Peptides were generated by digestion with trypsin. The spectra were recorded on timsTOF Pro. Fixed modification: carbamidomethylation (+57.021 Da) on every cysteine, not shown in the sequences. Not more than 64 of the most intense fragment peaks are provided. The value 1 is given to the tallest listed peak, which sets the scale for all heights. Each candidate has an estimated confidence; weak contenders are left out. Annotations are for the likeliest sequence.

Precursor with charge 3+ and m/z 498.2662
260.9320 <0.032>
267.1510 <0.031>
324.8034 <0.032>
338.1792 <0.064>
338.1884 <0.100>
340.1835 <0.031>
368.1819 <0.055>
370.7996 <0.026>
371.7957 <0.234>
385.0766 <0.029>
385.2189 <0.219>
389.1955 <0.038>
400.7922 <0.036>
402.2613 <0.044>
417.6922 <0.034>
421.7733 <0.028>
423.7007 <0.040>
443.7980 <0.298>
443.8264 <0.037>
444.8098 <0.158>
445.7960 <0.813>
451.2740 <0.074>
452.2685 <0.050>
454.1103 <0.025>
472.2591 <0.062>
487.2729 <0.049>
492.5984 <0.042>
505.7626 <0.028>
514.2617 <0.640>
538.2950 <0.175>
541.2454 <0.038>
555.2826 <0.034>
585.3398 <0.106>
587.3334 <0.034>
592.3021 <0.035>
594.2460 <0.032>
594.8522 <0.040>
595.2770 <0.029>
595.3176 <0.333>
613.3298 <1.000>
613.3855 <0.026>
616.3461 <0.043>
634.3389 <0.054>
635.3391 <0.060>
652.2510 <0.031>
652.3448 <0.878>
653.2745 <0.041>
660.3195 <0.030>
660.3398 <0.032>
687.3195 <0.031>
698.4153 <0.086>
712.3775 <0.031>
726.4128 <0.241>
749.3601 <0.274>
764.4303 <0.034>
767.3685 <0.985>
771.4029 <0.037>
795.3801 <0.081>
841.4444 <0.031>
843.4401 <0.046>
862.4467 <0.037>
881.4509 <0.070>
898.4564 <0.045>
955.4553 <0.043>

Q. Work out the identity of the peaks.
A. y2 = 338.1792; b3 = 385.2189; y3 = 451.2740; b4 = 514.2617; y4 = 538.2950; y5 = 595.3176; b5 = 613.3298; y6-H2O = 634.3389; y6 = 652.3448; y12-NH3^2 = 660.3195; a6 = 698.4153; b6 = 726.4128; y7-H2O = 749.3601; y7 = 767.3685; b7 = 841.4444; y8-H2O = 862.4467; b8-NH3 = 881.4509; b8 = 898.4564

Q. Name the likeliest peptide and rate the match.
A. RIDEVLDGGSLYR, near certain

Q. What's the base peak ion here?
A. Ion b5 is the peak at m/z 613.3298: the first 5 residues (RIDEV), charge 1+.